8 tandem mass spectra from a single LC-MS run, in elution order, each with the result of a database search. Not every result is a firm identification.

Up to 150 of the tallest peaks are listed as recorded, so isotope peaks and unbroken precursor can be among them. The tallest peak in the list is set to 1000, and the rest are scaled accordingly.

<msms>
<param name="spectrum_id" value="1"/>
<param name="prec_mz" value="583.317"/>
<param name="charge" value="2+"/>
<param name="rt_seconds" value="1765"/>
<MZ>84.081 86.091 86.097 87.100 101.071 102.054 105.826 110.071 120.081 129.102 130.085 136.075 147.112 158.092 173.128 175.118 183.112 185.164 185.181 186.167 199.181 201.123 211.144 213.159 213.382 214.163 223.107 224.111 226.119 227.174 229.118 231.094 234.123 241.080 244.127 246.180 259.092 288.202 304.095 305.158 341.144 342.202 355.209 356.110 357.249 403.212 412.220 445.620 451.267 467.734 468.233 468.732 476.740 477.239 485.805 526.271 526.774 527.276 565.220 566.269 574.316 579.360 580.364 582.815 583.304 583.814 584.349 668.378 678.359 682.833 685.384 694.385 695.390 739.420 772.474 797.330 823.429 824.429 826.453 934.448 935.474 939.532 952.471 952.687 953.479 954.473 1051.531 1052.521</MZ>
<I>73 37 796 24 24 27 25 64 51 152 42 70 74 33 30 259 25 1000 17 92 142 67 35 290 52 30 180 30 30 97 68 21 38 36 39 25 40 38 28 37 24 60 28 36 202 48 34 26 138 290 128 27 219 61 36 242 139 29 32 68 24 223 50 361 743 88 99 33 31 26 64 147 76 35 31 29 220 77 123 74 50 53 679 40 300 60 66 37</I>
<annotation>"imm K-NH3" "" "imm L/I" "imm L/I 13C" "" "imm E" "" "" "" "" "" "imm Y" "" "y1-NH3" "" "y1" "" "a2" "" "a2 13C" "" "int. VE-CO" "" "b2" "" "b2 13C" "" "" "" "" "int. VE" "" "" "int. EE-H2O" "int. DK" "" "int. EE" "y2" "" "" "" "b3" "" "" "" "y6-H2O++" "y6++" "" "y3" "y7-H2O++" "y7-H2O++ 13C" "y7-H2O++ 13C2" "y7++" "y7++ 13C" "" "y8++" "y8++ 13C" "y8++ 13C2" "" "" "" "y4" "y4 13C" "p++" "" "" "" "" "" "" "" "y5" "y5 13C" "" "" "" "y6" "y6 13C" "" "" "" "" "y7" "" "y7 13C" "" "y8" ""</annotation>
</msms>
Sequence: LVEEDKYIR via the M+1 peak [confident, 99%]

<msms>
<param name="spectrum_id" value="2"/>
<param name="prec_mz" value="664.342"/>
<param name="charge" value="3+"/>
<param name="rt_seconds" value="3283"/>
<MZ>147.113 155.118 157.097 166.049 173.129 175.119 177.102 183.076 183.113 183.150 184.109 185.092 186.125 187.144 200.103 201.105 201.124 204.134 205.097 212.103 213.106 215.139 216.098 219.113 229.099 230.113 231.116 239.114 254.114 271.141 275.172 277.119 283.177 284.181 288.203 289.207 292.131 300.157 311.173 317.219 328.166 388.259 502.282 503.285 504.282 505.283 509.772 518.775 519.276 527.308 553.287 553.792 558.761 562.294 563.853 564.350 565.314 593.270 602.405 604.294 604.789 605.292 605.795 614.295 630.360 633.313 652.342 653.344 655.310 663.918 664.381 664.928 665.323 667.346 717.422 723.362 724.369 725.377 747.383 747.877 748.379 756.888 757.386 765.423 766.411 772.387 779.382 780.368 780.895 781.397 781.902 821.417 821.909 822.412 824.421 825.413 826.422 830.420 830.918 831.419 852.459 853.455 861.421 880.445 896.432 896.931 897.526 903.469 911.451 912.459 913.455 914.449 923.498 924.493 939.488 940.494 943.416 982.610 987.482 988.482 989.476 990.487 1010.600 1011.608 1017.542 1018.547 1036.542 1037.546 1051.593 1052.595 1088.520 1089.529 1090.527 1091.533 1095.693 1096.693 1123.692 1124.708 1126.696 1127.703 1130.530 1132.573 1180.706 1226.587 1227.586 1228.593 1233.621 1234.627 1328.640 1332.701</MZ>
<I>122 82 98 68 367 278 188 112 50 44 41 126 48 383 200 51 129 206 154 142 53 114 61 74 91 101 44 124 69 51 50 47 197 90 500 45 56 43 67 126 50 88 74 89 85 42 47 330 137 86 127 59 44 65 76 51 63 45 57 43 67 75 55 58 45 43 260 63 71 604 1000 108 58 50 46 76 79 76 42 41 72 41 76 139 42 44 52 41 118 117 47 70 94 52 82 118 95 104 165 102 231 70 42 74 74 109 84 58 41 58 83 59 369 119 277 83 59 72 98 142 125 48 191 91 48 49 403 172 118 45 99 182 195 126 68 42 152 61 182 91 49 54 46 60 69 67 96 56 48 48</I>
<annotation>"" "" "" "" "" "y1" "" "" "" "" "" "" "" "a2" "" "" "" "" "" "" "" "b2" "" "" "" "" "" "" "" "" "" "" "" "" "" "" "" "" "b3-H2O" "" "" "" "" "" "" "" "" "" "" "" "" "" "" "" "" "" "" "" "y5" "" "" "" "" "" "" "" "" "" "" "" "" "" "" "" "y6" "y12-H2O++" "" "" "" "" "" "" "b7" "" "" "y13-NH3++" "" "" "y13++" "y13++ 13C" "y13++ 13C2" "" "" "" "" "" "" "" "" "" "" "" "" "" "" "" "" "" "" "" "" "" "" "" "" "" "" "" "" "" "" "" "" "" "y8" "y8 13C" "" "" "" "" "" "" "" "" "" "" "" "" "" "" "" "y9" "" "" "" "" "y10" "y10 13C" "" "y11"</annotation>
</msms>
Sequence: TINTPMVTDNWDLSVKR via the M+1 peak [fairly confident, 90%]

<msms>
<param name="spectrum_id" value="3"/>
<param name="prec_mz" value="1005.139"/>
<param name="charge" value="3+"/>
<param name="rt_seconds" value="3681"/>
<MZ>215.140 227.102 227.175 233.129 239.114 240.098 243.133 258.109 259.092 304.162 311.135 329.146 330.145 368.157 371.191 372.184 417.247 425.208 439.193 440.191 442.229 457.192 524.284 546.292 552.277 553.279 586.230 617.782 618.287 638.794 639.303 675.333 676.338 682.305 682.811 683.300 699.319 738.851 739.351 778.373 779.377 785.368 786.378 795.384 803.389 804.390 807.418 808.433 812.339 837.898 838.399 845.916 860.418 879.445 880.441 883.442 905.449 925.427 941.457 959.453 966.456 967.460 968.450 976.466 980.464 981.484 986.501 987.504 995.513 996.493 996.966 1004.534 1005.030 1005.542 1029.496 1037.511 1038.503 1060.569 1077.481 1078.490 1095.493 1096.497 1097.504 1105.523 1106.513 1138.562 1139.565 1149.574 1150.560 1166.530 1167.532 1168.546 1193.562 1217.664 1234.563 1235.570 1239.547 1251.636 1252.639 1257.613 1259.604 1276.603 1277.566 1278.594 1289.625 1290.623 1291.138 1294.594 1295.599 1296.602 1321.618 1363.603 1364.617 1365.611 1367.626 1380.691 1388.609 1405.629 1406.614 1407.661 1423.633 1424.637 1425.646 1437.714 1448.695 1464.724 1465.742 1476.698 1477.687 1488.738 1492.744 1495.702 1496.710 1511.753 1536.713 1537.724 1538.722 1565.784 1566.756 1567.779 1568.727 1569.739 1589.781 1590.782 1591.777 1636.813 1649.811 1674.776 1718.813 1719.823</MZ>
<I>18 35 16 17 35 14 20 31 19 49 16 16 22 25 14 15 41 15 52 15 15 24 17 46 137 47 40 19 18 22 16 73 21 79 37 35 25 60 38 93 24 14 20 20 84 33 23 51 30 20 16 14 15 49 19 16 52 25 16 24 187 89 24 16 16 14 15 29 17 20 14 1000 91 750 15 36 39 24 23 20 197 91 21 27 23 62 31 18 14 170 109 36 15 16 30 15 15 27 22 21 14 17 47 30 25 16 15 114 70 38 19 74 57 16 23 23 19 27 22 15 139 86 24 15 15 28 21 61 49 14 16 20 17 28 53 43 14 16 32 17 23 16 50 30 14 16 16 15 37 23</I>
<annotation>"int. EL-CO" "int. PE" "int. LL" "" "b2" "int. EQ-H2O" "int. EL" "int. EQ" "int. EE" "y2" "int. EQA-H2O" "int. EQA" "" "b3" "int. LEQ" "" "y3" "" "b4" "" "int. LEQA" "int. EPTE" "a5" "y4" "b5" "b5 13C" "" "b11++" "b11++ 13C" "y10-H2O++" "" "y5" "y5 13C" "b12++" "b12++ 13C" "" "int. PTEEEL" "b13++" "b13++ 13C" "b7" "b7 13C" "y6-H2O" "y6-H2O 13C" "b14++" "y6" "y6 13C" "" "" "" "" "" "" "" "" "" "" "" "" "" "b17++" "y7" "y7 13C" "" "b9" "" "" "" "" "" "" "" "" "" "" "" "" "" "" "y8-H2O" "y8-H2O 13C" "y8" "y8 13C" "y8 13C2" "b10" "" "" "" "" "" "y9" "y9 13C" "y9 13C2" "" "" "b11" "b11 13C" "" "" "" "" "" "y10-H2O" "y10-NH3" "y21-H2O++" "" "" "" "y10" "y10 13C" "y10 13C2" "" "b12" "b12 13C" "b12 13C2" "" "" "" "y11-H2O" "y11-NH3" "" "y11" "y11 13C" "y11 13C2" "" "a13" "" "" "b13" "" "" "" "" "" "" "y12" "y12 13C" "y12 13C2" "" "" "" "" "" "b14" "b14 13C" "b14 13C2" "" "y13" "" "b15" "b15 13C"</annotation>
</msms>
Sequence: THEALPEPTEEELLEQAEYQEELER via the M+1 peak [confident, 99%]

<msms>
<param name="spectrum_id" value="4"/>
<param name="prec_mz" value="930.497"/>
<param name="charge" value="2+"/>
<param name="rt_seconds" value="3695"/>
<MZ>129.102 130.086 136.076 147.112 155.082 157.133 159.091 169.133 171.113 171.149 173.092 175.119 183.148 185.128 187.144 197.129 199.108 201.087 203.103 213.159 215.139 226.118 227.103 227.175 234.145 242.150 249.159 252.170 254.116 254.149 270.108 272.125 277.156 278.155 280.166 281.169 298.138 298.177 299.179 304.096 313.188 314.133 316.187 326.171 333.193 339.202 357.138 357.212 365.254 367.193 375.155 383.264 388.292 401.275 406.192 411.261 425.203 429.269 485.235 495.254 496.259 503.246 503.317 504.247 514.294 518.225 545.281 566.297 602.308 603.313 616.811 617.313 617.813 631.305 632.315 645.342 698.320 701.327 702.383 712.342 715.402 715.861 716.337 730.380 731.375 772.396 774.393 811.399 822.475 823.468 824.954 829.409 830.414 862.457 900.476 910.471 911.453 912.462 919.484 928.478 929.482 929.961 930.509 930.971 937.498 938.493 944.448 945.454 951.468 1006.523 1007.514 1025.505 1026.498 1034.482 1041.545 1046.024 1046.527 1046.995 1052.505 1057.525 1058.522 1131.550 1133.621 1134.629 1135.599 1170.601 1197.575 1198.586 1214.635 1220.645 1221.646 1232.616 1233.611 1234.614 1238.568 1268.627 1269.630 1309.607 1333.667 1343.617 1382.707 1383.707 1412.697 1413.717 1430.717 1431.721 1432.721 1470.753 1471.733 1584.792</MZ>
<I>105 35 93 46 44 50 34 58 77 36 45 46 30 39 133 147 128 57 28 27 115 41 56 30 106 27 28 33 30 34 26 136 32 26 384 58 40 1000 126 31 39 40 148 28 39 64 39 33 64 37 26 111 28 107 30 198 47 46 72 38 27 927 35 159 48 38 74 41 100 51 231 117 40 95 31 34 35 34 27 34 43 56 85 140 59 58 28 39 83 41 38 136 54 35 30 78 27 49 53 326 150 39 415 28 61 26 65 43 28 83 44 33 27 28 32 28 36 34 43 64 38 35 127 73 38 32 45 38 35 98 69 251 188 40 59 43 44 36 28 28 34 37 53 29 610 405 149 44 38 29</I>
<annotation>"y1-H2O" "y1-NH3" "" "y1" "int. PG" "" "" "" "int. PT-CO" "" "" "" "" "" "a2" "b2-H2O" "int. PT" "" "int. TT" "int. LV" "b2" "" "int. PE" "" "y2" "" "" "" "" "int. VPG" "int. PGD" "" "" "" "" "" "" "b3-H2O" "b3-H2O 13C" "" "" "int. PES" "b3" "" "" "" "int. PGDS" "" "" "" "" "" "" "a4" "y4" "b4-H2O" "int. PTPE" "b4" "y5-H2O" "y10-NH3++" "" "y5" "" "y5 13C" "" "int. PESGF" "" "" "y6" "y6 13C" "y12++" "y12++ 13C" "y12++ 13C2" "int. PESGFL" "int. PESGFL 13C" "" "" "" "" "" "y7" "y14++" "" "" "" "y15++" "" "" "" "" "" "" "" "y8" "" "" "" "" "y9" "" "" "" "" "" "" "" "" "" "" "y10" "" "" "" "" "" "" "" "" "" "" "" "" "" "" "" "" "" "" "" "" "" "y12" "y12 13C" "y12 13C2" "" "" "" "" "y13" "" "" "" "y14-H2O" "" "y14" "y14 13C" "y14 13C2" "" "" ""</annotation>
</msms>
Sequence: LTTIPTPESGFLVPGDSK via the M+1 peak [confident, 99%]

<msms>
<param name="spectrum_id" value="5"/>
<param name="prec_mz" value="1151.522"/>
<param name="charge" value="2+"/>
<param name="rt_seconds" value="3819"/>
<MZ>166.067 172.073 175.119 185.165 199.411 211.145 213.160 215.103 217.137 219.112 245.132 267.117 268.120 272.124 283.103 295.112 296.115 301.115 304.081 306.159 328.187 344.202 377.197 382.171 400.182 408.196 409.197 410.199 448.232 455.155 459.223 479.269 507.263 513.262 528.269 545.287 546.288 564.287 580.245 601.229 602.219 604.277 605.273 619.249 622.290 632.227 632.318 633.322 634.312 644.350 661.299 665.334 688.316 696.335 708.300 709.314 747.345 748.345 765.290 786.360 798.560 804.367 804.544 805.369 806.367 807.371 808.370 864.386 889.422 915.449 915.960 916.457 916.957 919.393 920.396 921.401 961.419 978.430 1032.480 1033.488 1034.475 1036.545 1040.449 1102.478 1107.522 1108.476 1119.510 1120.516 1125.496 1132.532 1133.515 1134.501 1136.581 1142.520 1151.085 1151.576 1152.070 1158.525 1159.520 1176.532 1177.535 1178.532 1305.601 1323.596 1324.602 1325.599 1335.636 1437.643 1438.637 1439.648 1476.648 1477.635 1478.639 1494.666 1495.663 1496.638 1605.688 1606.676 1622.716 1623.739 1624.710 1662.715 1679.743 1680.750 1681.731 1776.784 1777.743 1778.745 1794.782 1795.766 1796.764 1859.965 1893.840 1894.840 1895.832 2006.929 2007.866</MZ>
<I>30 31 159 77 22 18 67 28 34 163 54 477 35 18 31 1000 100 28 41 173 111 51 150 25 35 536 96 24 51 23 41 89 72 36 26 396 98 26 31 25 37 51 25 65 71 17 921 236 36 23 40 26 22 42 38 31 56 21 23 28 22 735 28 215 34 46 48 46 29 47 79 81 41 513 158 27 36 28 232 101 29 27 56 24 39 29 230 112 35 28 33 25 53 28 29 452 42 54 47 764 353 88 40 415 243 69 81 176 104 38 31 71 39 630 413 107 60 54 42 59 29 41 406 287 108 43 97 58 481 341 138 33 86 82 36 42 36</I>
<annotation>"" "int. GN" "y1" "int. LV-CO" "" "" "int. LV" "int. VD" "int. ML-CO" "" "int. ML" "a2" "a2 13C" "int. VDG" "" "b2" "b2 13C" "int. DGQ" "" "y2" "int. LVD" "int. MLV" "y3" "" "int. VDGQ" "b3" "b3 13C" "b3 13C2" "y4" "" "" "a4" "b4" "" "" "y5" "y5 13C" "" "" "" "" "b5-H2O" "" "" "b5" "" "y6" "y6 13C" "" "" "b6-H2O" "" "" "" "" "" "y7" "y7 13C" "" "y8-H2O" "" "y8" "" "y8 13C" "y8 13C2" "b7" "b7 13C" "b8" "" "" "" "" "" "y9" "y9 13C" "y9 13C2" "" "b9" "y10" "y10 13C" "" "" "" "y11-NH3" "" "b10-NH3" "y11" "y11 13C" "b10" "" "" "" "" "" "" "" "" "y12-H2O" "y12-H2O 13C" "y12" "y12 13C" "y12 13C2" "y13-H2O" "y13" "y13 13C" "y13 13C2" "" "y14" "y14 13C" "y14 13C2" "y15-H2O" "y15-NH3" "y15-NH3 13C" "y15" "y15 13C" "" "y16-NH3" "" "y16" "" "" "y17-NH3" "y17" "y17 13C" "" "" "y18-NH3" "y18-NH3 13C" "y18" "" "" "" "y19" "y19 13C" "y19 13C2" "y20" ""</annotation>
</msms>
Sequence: YMLVDGQGNFGSIDGDSPAAMR via the M+1 peak [confident, 99%]

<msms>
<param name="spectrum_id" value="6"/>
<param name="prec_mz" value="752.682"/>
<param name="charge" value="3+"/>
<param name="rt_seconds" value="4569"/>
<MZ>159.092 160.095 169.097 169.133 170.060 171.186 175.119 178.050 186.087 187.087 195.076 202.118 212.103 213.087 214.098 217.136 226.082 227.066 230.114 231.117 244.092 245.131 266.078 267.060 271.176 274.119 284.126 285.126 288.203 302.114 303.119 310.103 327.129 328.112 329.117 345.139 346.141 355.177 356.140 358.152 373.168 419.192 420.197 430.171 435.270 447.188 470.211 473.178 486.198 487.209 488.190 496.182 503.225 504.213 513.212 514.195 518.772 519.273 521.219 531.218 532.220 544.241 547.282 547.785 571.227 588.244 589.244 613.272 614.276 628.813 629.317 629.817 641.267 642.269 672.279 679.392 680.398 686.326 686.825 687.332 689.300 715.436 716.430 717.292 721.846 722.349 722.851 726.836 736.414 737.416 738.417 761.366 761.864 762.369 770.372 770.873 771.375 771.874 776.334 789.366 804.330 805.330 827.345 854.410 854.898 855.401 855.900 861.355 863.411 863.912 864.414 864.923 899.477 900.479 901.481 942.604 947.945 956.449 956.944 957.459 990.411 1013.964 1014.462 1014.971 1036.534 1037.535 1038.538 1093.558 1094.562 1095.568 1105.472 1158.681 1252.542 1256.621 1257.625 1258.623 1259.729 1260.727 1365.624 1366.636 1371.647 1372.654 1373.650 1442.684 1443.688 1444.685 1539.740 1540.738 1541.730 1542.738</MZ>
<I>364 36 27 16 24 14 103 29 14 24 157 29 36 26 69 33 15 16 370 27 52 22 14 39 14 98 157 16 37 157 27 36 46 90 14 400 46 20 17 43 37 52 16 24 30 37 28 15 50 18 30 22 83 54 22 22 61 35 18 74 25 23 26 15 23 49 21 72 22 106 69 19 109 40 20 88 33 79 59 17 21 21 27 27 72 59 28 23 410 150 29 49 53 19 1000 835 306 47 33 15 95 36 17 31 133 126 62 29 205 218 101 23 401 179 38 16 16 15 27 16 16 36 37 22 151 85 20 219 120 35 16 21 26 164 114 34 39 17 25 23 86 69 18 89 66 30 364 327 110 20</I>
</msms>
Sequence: unassigned

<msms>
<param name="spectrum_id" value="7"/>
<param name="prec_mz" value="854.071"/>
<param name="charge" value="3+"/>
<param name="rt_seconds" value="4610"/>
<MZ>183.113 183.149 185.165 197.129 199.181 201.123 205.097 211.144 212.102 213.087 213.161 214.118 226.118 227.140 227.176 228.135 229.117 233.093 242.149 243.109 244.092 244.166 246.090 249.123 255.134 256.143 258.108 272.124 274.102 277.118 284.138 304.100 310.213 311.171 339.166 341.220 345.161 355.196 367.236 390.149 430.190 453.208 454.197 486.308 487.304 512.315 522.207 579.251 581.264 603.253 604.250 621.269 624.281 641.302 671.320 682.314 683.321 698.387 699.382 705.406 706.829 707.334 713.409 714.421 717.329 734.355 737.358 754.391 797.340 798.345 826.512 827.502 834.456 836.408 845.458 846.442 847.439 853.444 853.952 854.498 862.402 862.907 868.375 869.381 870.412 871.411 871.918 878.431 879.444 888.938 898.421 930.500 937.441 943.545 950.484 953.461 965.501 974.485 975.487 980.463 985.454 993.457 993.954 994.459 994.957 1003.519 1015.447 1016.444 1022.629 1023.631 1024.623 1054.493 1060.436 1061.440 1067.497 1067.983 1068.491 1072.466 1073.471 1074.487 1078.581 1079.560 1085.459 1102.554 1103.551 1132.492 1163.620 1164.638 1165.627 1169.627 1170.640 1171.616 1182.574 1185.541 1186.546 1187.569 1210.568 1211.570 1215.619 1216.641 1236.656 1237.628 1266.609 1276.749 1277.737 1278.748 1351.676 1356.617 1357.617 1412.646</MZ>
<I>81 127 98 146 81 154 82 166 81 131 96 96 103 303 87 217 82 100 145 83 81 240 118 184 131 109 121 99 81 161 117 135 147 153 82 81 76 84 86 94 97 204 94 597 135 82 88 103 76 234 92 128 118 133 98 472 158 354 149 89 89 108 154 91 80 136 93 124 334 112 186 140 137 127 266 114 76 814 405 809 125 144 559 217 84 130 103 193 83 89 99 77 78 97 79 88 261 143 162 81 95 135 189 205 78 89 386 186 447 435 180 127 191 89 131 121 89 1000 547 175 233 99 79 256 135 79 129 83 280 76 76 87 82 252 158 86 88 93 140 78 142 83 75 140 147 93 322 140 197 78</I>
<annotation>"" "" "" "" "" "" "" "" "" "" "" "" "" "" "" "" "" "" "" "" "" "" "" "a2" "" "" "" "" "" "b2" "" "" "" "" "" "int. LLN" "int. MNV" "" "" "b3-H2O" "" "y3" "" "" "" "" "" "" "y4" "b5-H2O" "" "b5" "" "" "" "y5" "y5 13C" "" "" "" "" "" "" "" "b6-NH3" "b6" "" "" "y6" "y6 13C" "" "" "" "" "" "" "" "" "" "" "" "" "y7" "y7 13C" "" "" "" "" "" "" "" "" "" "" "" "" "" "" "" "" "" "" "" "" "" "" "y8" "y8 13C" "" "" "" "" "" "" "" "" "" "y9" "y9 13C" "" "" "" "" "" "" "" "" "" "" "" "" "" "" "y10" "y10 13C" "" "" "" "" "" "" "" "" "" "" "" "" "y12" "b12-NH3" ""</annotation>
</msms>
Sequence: EFMNVLLNNQGNLGFADTQYDR via the M+1 peak [fairly confident, 90%]

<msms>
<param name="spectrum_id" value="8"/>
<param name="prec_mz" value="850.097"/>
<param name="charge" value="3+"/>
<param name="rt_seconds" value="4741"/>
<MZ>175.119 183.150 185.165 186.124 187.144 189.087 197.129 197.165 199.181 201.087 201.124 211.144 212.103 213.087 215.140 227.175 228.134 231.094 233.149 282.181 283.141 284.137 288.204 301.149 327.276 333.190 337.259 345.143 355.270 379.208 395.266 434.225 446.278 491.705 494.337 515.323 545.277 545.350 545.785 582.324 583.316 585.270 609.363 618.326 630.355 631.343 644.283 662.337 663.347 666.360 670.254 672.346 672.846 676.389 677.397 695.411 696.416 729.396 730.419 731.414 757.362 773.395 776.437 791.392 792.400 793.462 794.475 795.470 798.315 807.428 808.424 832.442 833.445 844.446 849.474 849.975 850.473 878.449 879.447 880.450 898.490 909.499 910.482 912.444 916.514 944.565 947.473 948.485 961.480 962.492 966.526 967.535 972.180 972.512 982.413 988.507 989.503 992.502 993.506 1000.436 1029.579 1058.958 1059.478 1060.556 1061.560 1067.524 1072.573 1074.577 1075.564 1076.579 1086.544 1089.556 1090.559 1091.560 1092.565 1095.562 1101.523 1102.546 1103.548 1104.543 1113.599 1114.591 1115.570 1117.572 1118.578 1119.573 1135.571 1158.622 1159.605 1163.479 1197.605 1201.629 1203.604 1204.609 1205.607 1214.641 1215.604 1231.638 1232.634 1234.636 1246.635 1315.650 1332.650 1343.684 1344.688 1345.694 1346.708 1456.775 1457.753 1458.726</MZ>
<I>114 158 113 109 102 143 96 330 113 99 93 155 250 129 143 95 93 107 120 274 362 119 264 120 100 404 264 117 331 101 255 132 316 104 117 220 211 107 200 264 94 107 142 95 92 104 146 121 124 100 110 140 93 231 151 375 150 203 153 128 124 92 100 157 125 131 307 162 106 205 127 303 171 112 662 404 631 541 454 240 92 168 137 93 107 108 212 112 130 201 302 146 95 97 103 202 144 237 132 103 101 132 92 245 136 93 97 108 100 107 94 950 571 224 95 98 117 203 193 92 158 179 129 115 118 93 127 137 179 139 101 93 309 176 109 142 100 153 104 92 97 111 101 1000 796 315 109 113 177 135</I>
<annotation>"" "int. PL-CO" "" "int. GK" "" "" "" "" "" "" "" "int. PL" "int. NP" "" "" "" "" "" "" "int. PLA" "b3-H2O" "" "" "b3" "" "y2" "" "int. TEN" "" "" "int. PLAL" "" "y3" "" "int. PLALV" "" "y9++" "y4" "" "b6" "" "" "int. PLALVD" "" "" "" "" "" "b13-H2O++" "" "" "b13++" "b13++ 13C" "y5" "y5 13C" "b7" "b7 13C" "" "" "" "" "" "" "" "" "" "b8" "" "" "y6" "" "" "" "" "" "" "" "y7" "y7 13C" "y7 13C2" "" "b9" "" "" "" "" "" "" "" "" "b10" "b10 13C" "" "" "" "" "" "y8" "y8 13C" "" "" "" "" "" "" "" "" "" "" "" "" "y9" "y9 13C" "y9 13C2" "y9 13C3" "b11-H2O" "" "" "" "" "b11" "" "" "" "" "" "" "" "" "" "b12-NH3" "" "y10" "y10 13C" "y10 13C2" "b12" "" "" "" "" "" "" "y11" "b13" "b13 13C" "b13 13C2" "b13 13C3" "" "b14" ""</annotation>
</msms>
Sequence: DGKPLALVDGFTENPNAMMVLWK via the M+2 peak [confident, 98%]

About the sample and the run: Taxon: Maribacter sp. MAR_2009_72. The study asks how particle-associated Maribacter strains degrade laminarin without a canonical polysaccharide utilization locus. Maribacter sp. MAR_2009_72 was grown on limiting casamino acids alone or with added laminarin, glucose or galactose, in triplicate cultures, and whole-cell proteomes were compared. Recorded for this sample: strain: MAR_2009_72 (DSM 29384); material: cells; medium: HaHa_100V with 0.3 g/L casamino acids; treatment: galactose; dose: 2 g/L; time: harvest at OD600 0.25. Enzymatic digestion was performed using trypsin. Fragment spectra were generated by HCD and measured on Q Exactive HF.